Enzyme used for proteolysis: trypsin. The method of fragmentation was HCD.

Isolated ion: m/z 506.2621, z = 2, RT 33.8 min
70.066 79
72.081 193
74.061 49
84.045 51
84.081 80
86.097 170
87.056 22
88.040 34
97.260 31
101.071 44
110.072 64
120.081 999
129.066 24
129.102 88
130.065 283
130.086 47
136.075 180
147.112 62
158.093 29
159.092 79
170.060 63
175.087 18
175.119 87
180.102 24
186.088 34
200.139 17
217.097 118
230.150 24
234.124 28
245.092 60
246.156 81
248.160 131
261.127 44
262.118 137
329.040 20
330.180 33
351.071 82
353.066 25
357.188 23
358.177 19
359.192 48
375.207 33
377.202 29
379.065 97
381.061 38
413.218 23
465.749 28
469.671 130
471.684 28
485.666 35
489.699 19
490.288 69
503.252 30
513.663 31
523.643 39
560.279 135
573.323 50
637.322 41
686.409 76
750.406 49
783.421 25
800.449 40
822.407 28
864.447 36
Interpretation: FNLM[Oxidation]LETK
Confidence: 0.99
Mods: oxidation on M4
Precursor mass error: -1.0 ppm
Explained intensity: 52%
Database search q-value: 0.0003
Peak identities: y1 at 147.112; y2 at 248.160; y3 at 377.202; y4 at 490.288; y5 at 637.322; y6 at 750.406; y7 at 864.447; b2 at 262.118; y1-H2O at 129.102; y1-NH3 at 130.086; y2-H2O at 230.150; y3-H2O at 359.192; y5-CH4SO at 573.323; y6-CH4SO at 686.409; y7-CH4SO at 800.449; b2-NH3 at 245.092; b3-H2O at 357.188; b3-NH3 at 358.177; a2 at 234.124; LM[Oxidation] internal at 261.127; LM[Oxidation]LE internal at 503.252; Imm-T at 74.061; Imm-E-H2O at 84.045; Imm-K-NH3 at 84.081; Imm-L/I at 86.097; Imm-N at 87.056; Imm-F at 120.081